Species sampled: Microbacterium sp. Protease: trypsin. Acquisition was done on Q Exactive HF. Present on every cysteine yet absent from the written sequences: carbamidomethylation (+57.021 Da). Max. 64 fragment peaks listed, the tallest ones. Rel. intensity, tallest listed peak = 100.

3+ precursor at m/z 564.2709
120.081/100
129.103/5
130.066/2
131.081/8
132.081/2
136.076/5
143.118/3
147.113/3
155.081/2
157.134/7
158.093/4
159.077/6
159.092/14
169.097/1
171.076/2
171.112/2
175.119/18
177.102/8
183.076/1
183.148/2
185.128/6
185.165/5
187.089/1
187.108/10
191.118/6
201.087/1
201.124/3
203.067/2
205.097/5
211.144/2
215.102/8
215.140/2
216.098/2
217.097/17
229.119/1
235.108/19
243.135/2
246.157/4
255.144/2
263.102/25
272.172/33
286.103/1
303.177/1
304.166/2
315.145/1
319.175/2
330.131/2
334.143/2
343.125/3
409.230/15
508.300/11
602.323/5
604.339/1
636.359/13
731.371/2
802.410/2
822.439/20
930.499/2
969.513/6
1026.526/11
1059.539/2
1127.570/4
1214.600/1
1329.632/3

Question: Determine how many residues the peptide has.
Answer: The peptide has 14 residues.

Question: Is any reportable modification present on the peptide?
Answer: No modification to report.

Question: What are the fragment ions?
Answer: y1 = 175.119, y2 = 272.172, y3 = 409.230, y4 = 508.300, y5 = 636.359, y6 = 822.439, y7 = 969.513, y8 = 1026.526, y9 = 1127.570, y10 = 1214.600, y11 = 1329.632, b2 = 263.102, y1-NH3 = 158.093, y2-NH3 = 255.144, a2 = 235.108, internal-TG-CO = 131.081, internal-TG = 159.077, internal-GF-CO = 177.102, internal-DV-CO = 187.108, internal-DS = 203.067, internal-GF = 205.097, internal-DV = 215.102, internal-WQ = 315.145, internal-DVD = 330.131, Imm-F = 120.081, Imm-W = 159.092

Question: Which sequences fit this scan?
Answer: FDVDSTGFWQVHPR
P(correct): 0.99

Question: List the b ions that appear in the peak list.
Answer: b2.

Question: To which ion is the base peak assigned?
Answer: m/z: 120.081 | Ion: Imm-F | Description: the immonium ion of phenylalanine

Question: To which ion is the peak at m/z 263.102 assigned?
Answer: m/z 263.102, ion b2, the first 2 residues (FD), charge 1+.